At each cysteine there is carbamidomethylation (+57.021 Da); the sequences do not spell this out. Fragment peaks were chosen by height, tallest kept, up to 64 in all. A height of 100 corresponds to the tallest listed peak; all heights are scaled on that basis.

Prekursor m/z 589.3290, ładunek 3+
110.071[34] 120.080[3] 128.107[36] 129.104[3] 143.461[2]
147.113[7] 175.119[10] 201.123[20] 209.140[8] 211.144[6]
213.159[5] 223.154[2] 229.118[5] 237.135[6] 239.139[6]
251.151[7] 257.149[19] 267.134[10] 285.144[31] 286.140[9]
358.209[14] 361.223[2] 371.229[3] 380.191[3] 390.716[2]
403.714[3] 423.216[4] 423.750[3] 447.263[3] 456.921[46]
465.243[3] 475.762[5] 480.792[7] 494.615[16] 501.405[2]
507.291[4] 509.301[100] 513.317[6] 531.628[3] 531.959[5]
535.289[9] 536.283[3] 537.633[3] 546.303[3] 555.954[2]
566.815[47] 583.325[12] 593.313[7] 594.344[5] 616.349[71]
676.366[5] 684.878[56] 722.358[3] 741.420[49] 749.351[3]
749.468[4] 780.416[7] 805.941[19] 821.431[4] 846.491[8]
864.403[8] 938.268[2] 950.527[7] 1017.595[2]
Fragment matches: 110.071 [imm H], 128.107 [a1], 175.119 [y1], 209.140 [internal HV-CO], 223.154 [internal LH-CO], 237.135 [internal HV], 251.151 [internal LH], 257.149 [a2], 267.134 [b2-H2O], 285.144 [b2], 380.191 [internal ELH], 423.750 [y7-NH3²⁺], 456.921 [y12³⁺], 465.243 [internal LHVD], 480.792 [y8²⁺], 494.615 [y13³⁺], 507.291 [a4], 509.301 [y9²⁺], 513.317 [y4], 535.289 [b4], 537.633 [y14³⁺], 566.815 [y10²⁺], 583.325 [parent-H2O³⁺], 616.349 [y11²⁺], 676.366 [y12-NH3²⁺], 684.878 [y12²⁺], 741.420 [y13²⁺], 805.941 [y14²⁺], 846.491 [y7-NH3], 1017.595 [y9]
First choice: [Acetyl]-LELHVDGPPPRPQLR
Assignment confidence: high, 99%
Modified residues: acetylation on the N-terminus | Elemental formula: C79H128N24O22 | From protein: Alpha-1B-glycoprotein (A1BG, P04217) | Observed mass: 1764.965 Da | Residues whose order the peaks leave open: P8-R11, P12-L14

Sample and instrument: The sample was taken from Homo sapiens. The peptides come from proteins digested with trypsin. Frag. method: HCD.